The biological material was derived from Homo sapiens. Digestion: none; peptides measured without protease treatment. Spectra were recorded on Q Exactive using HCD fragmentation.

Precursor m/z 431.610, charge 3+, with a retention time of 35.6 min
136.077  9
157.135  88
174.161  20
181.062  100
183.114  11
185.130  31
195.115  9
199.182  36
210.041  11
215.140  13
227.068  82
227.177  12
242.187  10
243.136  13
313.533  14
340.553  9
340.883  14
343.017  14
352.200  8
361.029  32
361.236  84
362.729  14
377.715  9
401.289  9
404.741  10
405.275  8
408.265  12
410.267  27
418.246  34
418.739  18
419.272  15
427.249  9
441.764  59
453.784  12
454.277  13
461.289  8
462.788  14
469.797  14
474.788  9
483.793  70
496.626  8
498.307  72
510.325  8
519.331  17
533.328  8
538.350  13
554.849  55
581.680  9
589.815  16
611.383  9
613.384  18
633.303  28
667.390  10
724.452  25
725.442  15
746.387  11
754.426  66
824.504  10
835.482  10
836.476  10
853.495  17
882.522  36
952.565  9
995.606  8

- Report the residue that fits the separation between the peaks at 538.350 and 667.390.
  They sit 129.040 apart, and that matches glutamate (E) (residue mass 129.043).

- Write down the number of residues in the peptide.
  11 residues in total.

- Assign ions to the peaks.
  a2: 157.14
y8^2+: 498.31
y6: 754.43
y7^2+: 441.76
y9^2+: 554.85
y7: 882.52
b2: 185.13
y4: 538.35
y5: 667.39
y3: 401.29
y6^2+: 377.72
y8: 995.61

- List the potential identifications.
  ALILKSEHIRL
Certainty: high